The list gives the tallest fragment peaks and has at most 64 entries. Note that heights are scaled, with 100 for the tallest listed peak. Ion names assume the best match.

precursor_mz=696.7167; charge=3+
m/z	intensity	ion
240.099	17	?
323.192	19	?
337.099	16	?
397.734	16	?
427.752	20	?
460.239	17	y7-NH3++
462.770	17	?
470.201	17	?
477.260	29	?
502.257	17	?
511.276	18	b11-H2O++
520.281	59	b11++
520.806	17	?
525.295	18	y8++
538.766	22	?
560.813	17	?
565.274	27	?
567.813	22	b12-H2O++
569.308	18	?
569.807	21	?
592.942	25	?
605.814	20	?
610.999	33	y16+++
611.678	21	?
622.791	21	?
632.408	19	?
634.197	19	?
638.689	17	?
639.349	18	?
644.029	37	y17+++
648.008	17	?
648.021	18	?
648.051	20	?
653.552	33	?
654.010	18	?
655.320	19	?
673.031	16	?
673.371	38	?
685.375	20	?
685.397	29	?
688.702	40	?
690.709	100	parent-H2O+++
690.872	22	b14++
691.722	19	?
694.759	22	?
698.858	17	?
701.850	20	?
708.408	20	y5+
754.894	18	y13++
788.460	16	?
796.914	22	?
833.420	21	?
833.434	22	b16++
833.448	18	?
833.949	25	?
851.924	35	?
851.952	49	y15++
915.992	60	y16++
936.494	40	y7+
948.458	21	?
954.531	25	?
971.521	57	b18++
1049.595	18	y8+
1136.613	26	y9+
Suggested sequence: ASVKGHTTGLSLNNERLYK
How sure: 99%
Mods: none; Elemental formula: C90H150N28O29; Precursor error: +7.6 ppm; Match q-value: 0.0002; Protein: Microsomal triglyceride transfer protein large subunit (Mttp, O08601); Position in protein: 17-35; Protein's organism: Mus musculus; Precursor neutral mass: 2087.128 Da; Residues whose order the peaks leave open: A1-S2, G5-H6, T7-L10, E15-R16, L17-Y18

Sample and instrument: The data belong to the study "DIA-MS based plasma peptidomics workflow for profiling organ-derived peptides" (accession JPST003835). The sample was obtained from Mus musculus. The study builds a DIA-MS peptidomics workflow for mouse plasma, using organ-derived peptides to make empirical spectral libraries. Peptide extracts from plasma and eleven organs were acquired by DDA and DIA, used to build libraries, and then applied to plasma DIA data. Recorded for this sample: material: liver; extract: endogenous peptide extract. The spectra come from peptides that were not subjected to protease digestion. Tandem mass spectra were obtained on timsTOF HT.